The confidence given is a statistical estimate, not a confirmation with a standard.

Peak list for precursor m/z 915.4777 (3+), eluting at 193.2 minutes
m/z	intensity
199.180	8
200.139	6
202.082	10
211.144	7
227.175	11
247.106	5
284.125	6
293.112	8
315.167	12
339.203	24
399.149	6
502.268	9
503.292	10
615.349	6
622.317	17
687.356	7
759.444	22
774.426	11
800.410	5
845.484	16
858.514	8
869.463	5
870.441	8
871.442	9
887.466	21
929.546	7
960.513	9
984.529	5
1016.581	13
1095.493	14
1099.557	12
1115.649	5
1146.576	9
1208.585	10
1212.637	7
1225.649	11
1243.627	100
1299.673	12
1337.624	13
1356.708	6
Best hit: SNLVGM[Oxidation]GVIPLQYLPGEDAGTLGLTGR, probable
Theoretical neutral mass: 2743.4215 Da
Precursor mass error: -3.7 ppm
Bond coverage: 11 of 26
From protein: Cytoplasmic aconitate hydratase (ACO1, H0YTE6)
Protein positions: 806-832
Matched peaks:
199.180	8	?
200.139	6	?
202.082	10	b2
211.144	7	internal IP
227.175	11	?
247.106	5	?
284.125	6	internal PGE
293.112	8	?
315.167	12	b3
339.203	24	internal PLQ
399.149	6	internal PGED
502.268	9	internal PLQY
503.292	10	y5
615.349	6	internal PLQYL
622.317	17	y13 2+
687.356	7	?
759.444	22	?
774.426	11	?
800.410	5	?
845.484	16	y9
858.514	8	?
869.463	5	b9-H2O
870.441	8	b9-NH3
871.442	9	b9-NH3 isotope
887.466	21	b9
929.546	7	?
960.513	9	y10
984.529	5	b10
1016.581	13	?
1095.493	14	?
1099.557	12	?
1115.649	5	?
1146.576	9	y12
1208.585	10	?
1212.637	7	?
1225.649	11	b12
1243.627	100	y13
1299.673	12	?
1337.624	13	?
1356.708	6	y14

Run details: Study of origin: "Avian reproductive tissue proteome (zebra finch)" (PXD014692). Sample species: Taeniopygia guttata. Digestion of the proteins employed trypsin. Spectra were acquired by HCD fragmentation; the instrument was Q Exactive.